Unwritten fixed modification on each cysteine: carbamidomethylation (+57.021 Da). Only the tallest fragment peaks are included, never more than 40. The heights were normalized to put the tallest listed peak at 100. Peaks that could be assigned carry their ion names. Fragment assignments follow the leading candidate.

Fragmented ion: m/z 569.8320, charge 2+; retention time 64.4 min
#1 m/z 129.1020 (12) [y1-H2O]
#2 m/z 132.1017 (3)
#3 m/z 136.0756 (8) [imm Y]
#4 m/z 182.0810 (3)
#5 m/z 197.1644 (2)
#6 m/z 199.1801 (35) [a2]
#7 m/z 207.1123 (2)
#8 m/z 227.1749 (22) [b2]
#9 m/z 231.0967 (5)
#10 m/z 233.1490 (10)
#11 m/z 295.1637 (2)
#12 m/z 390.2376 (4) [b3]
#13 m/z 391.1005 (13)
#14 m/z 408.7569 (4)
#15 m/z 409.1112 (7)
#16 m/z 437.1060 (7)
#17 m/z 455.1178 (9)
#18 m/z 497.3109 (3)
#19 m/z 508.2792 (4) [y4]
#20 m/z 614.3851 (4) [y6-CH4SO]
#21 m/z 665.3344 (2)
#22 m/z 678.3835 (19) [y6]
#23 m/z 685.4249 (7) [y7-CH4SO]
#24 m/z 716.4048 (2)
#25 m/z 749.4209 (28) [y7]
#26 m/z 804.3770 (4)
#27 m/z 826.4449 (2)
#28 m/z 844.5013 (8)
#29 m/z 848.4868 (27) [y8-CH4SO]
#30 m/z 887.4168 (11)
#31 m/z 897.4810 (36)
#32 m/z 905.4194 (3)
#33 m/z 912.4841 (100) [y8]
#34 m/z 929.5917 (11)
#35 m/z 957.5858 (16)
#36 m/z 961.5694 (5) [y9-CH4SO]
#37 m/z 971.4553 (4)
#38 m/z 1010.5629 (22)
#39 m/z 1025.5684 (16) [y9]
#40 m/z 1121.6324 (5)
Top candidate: ILYAGIM[Oxidation]LTK (99%)
Elemental formula: C53H91N11O14S | Calculated monoisotopic mass: 1137.6468 Da | Precursor neutral mass: 1137.649 Da

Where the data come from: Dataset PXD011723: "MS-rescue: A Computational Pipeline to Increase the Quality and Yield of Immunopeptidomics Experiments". The sample comes from Homo sapiens. The peptides went into the measurement without being digested by a protease. Data acquired on Orbitrap Fusion Lumos.